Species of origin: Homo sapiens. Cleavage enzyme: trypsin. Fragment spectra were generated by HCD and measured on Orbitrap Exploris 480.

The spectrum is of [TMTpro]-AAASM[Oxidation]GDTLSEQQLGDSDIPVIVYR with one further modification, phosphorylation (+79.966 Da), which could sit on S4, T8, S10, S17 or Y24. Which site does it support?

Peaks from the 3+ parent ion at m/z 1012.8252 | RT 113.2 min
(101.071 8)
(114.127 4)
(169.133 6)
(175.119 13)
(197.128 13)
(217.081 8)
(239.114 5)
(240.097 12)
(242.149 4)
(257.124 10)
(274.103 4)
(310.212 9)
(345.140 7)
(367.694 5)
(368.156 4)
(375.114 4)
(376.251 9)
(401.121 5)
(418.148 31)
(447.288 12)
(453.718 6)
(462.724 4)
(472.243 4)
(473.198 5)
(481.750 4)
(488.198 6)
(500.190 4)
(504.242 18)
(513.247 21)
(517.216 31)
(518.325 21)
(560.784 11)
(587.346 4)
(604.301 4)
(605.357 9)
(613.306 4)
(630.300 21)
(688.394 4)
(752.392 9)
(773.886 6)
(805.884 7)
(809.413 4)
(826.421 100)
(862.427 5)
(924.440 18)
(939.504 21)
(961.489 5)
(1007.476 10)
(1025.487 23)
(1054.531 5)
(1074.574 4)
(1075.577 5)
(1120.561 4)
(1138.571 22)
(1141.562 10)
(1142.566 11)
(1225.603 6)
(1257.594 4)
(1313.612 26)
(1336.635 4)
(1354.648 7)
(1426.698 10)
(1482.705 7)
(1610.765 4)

It is Y24, and not S17, that fits y2 at 418.148, y3 at 517.216 and y6 at 826.421. Modification at Y24 explains y2 at 418.148, y3 at 517.216 and y6 at 826.421; modification at S10 does not. Checked against y2 at 418.148, y3 at 517.216 and y6 at 826.421: Y24 fits, no fit for T8. The modification lies on Y24, hence [TMTpro]-AAASM[Oxidation]GDTLSEQQLGDSDIPVIVY[Phospho]R.

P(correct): 99%
Assignments:
101.071,Imm-Q
169.133,internal PV-CO
175.119,y1
197.128,internal PV
217.081,internal DT
242.149,internal QL
257.124,internal QQ
274.103,internal GDT
310.212,internal IPV
345.140,internal SEQ
375.114,internal GDSD
376.251,b1
401.121,y2-NH3
418.148,y2
447.288,b2
473.198,internal SEQQ
500.190,y3-NH3
517.216,y3
518.325,b3
587.346,b4-H2O
605.357,b4
630.300,y4
688.394,b5-CH4SO
752.392,b5
809.413,b6
826.421,y6
924.440,b7
939.504,y7
961.489,b8-CH4SO
1007.476,b8-H2O
1025.487,b8
1054.531,y8
1074.574,b9-CH4SO
1075.577,b9-CH4SO 13C
1120.561,b9-H2O
1138.571,b9
1141.562,y9
1142.566,y9 13C
1225.603,b10
1313.612,y11
1336.635,b11-H2O
1354.648,b11
1426.698,y12
1482.705,b12
1610.765,b13